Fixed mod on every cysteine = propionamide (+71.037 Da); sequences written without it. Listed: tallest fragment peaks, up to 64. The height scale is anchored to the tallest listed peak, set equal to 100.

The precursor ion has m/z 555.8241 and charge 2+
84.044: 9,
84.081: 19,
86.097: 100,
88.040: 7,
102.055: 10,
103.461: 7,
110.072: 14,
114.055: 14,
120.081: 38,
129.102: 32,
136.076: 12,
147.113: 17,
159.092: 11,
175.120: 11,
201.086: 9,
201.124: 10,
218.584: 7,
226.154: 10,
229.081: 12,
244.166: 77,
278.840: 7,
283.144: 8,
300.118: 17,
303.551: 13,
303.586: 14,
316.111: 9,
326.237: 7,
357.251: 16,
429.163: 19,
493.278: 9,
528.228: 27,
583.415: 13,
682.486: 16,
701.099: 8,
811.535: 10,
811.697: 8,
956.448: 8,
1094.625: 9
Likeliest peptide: (+42.01)-ADAEVLILPK - 0.99
Elemental formula: C51H87N11O16 | Calculated mass: 1109.6332 Da | Bonds covered: 8 of 9 | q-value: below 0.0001 | Source protein: H/ACA ribonucleoprotein complex subunit DKC1 (DKC1, A7YWH5) | Species: Bos taurus | Observed mass: 1109.634 Da
Peaks accounted for:
147.11,y1
244.17,y2
357.25,y3
583.42,y5
682.49,y6
811.54,y7
114.06,b1
229.08,b2
300.12,b3
429.16,b4
528.23,b5
129.10,y1-H2O
226.15,y2-H2O
201.09,a2
84.04,Imm-E-H2O
84.08,Imm-K-NH3
86.10,Imm-L/I
88.04,Imm-D
102.06,Imm-E

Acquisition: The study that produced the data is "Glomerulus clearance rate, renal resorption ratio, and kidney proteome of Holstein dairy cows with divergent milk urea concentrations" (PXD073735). The analysed material came from Bos taurus. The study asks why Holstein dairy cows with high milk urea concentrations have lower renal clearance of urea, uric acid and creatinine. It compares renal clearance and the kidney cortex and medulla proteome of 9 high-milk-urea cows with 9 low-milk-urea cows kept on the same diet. Sample details: strain: German Holstein; material: kidney cortex and medulla; medium: total mixed ration, 15% crude protein. Digestion protease: trypsin. Run on Q Exactive HF.